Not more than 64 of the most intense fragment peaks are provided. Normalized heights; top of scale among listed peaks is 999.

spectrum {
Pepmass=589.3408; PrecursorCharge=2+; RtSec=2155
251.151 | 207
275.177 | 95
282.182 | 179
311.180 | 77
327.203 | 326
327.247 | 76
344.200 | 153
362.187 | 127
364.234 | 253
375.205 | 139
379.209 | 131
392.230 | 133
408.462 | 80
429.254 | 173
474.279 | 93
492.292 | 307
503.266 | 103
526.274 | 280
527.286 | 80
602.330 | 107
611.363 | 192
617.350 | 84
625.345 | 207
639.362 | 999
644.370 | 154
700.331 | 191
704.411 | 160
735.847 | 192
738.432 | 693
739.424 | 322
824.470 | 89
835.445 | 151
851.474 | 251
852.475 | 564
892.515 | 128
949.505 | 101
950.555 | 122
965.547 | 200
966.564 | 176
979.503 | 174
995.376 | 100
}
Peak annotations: b7 (852.475) | b3 (327.203) | QIHL internal (492.292) | IHL internal (364.234) | y7 (851.474) | b8 (965.547) | y6 (704.411) | y6-NH3²⁺ (344.200) | b7-NH3 (835.445) | VFQ internal (375.205) | QIH internal (379.209) | y8 (950.555) | b5 (602.330) | b4 (474.279)
Call: LNVFQIHLPP
Estimated probability: 0.99
Error: +1.3 ppm
Matched intensity: 35%
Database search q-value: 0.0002
Protein: Sigma-54 dependent DNA-binding reponse regulator Nla6 (nla6, Q1D552)
Protein's organism: Myxococcus xanthus
Observed mass: 1176.667 Da
Cleavage: one end was not made by the enzyme

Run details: The sample was obtained from Myxococcus xanthus DK 1622. Sample conditions: strain: DK1622 background; material: cells. Proteolysis: trypsin. The fragmentation method was HCD, and the measurements were made on Orbitrap Exploris 480.